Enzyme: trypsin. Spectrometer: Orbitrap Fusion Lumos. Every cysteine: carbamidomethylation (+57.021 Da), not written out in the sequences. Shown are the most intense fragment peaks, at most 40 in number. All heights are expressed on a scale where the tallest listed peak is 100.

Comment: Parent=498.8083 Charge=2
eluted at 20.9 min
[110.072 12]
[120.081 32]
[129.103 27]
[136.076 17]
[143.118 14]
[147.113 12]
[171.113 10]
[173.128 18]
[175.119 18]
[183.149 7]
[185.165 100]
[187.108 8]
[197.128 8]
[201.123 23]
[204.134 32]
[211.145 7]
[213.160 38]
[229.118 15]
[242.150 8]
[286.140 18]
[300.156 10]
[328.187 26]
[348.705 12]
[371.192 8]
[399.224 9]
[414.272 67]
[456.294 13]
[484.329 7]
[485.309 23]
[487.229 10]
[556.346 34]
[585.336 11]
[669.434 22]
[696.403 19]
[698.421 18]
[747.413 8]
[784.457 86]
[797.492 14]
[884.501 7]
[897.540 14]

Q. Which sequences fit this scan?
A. VLDLAAPIGK - 99%

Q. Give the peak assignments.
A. y1-H2O (129.10) | internal IG-CO (143.12) | y1 (147.11) | internal IG (171.11) | internal PI-CO (183.15) | a2 (185.17) | y2-NH3 (187.11) | internal LD-CO (201.12) | y2 (204.13) | internal PI (211.15) | b2 (213.16) | internal LD (229.12) | internal DLA (300.16) | b3 (328.19) | internal DLAA (371.19) | y4 (414.27) | y5 (485.31) | y6 (556.35) | y7 (669.43) | y8 (784.46) | y9 (897.54)

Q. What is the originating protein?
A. Transcription termination factor Rho (rho, Q9KV50), residues 161 to 170.